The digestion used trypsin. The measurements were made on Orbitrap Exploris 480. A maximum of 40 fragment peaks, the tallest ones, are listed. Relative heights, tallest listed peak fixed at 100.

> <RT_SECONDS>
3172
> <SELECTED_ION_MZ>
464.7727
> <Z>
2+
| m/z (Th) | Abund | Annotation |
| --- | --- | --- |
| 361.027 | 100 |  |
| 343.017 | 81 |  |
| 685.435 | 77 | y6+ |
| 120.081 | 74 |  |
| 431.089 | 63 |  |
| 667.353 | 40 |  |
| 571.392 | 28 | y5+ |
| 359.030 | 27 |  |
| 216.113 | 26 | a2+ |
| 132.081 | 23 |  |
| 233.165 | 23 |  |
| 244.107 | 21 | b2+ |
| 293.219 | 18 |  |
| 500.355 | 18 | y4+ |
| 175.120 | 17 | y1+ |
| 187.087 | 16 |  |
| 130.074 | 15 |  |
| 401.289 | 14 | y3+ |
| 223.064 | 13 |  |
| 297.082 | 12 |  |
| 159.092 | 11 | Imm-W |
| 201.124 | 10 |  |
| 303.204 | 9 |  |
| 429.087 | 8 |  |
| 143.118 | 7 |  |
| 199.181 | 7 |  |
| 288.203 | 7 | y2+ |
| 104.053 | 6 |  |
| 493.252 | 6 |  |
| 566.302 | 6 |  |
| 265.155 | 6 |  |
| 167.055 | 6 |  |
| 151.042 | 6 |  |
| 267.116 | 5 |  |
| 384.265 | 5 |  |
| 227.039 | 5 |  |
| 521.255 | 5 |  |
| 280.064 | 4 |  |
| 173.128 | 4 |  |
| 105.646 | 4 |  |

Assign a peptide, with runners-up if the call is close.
{"GWNAVLLR": "99%"}

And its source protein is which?
UDP-glucose 4-epimerase (GALE, A0AAD8CMG1, Acipenser oxyrinchus), residues 177 to 184.